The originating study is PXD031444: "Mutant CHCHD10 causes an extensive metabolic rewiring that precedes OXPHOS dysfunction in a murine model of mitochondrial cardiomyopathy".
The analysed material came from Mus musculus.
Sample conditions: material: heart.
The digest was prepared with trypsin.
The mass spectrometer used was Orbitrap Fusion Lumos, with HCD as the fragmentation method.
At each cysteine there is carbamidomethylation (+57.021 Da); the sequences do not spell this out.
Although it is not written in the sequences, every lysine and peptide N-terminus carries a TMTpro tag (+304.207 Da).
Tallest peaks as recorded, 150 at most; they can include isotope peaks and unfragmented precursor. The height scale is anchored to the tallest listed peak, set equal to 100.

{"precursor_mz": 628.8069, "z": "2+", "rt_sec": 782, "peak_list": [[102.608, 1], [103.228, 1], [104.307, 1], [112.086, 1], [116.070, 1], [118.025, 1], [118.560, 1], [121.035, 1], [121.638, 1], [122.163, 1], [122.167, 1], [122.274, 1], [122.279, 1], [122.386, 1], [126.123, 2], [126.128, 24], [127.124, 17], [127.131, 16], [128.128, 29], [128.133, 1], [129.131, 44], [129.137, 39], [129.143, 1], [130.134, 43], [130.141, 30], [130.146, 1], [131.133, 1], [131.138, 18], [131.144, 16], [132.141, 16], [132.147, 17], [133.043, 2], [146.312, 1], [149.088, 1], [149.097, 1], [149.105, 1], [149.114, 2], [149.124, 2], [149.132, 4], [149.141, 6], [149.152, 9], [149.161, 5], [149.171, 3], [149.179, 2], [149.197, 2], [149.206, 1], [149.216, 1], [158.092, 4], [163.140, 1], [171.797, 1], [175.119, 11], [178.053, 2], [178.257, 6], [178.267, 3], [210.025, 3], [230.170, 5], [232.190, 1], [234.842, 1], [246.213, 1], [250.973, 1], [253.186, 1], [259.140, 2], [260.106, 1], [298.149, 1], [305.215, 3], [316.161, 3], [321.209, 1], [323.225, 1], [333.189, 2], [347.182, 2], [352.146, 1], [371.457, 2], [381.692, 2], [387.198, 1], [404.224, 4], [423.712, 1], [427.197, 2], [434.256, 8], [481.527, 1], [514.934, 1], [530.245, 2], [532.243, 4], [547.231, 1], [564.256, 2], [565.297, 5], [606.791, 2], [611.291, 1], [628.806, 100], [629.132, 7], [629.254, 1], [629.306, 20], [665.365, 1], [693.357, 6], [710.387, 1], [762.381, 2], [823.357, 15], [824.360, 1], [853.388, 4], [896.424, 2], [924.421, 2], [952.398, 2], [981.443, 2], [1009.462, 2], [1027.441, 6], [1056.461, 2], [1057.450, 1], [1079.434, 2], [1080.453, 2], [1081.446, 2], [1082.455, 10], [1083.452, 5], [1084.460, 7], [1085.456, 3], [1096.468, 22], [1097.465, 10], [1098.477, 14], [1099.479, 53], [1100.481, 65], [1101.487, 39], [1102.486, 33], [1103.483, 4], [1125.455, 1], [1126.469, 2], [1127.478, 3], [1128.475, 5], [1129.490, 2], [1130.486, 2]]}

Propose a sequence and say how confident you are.
EMQCAGTR
How sure: 99%
Not ruled out: none

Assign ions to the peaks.
imm(R-NH3): 112.086
reporter ion: 126.123
reporter ion: 126.128
reporter ion: 127.124
reporter ion: 127.131
reporter ion: 128.128
reporter ion: 128.133
reporter ion: 129.131
reporter ion: 129.137
reporter ion: 129.143
reporter ion: 130.134
reporter ion: 130.141
reporter ion: 130.146
reporter ion: 131.133
reporter ion: 131.138
reporter ion: 131.144
reporter ion: 132.141
reporter ion: 132.147
imm(C(cam)): 133.043
y1-NH3: 158.092
y1: 175.119
y2-NH3: 259.140
whole tag: 305.215
y3-NH3: 316.161
y3: 333.189
y4-NH3: 387.198
y4: 404.224
b1: 434.256
y5-NH3: 547.231
y5: 564.256
b2: 565.297
precursor++: 628.806
precursor++ isotope: 629.306
a3: 665.365
b3: 693.357
y7: 823.357
y7 isotope: 824.360
b4: 853.388
a5: 896.424
b5: 924.421
b6: 981.443

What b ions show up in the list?
b1, b2, b3, b4, b5 and b6.